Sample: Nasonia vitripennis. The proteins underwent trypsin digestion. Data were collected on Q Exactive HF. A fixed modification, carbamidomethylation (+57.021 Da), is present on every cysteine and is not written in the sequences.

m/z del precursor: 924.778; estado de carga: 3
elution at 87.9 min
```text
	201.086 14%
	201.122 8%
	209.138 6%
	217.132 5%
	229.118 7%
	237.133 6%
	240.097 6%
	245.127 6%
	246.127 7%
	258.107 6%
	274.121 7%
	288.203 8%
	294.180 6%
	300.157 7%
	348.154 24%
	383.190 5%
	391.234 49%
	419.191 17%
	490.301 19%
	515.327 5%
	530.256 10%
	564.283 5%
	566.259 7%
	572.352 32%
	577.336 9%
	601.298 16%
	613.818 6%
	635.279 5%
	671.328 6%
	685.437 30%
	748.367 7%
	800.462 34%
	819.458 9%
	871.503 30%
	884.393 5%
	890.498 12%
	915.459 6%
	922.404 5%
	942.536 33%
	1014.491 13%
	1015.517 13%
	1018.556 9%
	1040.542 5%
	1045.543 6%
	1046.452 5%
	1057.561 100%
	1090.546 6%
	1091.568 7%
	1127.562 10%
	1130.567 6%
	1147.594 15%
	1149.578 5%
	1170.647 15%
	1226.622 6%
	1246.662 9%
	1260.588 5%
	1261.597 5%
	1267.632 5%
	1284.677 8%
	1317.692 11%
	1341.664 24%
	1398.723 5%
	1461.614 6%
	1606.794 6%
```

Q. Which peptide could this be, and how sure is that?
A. AEFAFSIYDADGSNNIDAADLGNLLR, probability 0.99

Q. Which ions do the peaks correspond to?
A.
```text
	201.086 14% [b2]
	201.122 8% [internal-SI]
	209.138 6% [unassigned]
	217.132 5% [unassigned]
	229.118 7% [internal-ID]
	237.133 6% [unassigned]
	240.097 6% [unassigned]
	245.127 6% [unassigned]
	246.127 7% [unassigned]
	258.107 6% [internal-DAA]
	274.121 7% [unassigned]
	288.203 8% [y2]
	294.180 6% [unassigned]
	300.157 7% [internal-IDA]
	348.154 24% [b3]
	383.190 5% [unassigned]
	391.234 49% [unassigned]
	419.191 17% [b4]
	490.301 19% [unassigned]
	515.327 5% [y4]
	530.256 10% [unassigned]
	564.283 5% [unassigned]
	566.259 7% [b5]
	572.352 32% [y5]
	577.336 9% [unassigned]
	601.298 16% [unassigned]
	613.818 6% [unassigned]
	635.279 5% [b6-H2O]
	671.328 6% [unassigned]
	685.437 30% [y6]
	748.367 7% [b7-H2O]
	800.462 34% [y7]
	819.458 9% [unassigned]
	871.503 30% [y8]
	884.393 5% [unassigned]
	890.498 12% [unassigned]
	915.459 6% [unassigned]
	922.404 5% [unassigned]
	942.536 33% [y9]
	1014.491 13% [unassigned]
	1015.517 13% [unassigned]
	1018.556 9% [unassigned]
	1040.542 5% [y10-NH3]
	1045.543 6% [unassigned]
	1046.452 5% [unassigned]
	1057.561 100% [y10]
	1090.546 6% [unassigned]
	1091.568 7% [unassigned]
	1127.562 10% [unassigned]
	1130.567 6% [unassigned]
	1147.594 15% [unassigned]
	1149.578 5% [unassigned]
	1170.647 15% [y11]
	1226.622 6% [unassigned]
	1246.662 9% [unassigned]
	1260.588 5% [unassigned]
	1261.597 5% [unassigned]
	1267.632 5% [unassigned]
	1284.677 8% [y12]
	1317.692 11% [unassigned]
	1341.664 24% [unassigned]
	1398.723 5% [y13]
	1461.614 6% [unassigned]
	1606.794 6% [unassigned]
```

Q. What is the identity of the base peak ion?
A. m/z 1057.561 = y10; the last 10 residues (DAADLGNLLR), charge 1+.

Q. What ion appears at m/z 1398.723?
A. The m/z 1398.723 peak is y13, meaning the last 13 residues (NNIDAADLGNLLR), charge 1+.